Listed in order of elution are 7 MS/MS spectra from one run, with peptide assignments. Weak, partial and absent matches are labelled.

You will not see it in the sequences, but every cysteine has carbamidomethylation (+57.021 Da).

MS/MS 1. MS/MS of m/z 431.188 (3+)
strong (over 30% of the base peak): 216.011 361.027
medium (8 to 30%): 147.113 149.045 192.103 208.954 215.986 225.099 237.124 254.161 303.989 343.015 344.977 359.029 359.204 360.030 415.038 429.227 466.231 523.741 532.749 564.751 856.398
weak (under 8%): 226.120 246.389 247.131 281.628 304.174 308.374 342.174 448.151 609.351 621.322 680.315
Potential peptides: unidentified

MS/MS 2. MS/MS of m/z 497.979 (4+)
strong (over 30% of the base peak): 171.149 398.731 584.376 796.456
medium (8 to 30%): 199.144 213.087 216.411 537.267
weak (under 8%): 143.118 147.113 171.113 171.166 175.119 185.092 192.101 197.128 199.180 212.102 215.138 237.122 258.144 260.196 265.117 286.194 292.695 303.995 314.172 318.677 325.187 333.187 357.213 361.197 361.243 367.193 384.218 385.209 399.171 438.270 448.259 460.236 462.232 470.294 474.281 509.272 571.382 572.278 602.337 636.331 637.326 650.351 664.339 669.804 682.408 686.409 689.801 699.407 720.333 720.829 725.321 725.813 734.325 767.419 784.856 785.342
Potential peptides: no confident match

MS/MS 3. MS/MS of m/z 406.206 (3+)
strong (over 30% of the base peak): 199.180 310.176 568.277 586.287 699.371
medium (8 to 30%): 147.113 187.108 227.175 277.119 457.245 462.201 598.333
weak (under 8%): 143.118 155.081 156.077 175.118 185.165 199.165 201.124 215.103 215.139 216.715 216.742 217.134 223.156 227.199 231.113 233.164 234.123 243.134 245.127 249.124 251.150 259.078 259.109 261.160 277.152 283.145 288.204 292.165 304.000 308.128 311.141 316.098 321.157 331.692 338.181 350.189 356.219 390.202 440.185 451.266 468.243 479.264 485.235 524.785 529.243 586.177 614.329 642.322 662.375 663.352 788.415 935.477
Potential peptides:
1. (-17.03)-QGLM(+15.99)LEERNK 0.30
2. none of these 0.70
Marked peaks:
  147.113 y1
  524.785 y8^2+
  338.181 y5^2+
  935.477 y7
  261.160 y2
  468.243 y7^2+

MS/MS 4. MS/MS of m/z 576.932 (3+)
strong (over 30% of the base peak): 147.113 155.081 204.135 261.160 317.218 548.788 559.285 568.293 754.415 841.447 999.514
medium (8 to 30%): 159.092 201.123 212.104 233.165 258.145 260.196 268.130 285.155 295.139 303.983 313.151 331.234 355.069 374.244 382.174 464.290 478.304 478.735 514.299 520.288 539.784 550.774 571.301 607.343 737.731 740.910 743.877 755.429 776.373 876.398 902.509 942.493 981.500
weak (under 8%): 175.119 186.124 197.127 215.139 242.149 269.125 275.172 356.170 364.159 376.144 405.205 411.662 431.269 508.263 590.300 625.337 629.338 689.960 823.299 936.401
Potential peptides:
1. QDWSDHAIWWEQK 0.30
2. none of these 0.70
Marked peaks:
  147.113 y1
  942.493 y7-H2O
  159.092 Imm-W
  776.373 y5
  258.145 y2-NH3
  590.300 y4
  823.299 b7-NH3
  411.662 b7-H2O^2+
  936.401 b8-NH3
  376.144 b6-H2O^2+
  275.172 y2
Probable co-eluting peptide: GPGTSFEFALK (2+), giving b2 155.081, b3 212.104, y2 260.196, b4 313.151, y3 331.234, y4 478.304, y5 607.343, y6 754.415, y7 841.447, y9 999.514

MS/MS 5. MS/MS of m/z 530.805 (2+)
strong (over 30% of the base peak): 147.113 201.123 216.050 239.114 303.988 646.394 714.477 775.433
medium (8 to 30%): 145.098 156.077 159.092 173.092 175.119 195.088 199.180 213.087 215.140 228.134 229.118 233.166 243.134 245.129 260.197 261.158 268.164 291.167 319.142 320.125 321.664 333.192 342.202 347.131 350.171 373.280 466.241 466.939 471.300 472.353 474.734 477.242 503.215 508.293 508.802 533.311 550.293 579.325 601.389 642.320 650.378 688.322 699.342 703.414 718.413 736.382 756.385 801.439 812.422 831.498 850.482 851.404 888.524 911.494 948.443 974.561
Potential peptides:
1. ATLELSLWK 0.90
Marked peaks:
  147.113 y1
  775.433 y6
  646.394 y5
  888.524 y7
  145.098 a2
  173.092 b2
  533.311 y4
  333.192 y2
  268.164 b3-H2O
  159.092 Imm-W

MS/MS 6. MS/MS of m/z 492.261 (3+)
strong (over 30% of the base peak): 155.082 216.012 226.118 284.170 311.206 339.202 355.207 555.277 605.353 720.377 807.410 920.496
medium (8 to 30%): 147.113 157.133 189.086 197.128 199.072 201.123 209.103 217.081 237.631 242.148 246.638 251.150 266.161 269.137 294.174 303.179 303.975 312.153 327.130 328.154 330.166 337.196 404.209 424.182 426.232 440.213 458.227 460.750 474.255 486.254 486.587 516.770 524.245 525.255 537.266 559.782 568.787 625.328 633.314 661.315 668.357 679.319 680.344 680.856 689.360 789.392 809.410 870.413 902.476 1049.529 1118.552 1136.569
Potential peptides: unidentified

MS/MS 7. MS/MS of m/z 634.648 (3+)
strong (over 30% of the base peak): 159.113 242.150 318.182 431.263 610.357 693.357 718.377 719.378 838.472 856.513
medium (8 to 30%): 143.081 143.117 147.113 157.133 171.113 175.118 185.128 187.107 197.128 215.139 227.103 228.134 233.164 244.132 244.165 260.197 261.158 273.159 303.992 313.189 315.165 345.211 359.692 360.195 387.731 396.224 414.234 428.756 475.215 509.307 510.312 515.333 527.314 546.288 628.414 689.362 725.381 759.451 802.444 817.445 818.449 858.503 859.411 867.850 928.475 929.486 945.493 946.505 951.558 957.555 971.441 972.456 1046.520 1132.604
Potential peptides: not identified

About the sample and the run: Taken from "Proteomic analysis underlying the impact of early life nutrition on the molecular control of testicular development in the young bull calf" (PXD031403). Material from Bos taurus was analysed. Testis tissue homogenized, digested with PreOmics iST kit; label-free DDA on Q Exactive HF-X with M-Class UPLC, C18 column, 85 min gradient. Sample conditions: material: testes parenchyma. Protease used: trypsin. The experiment used HCD for fragmentation.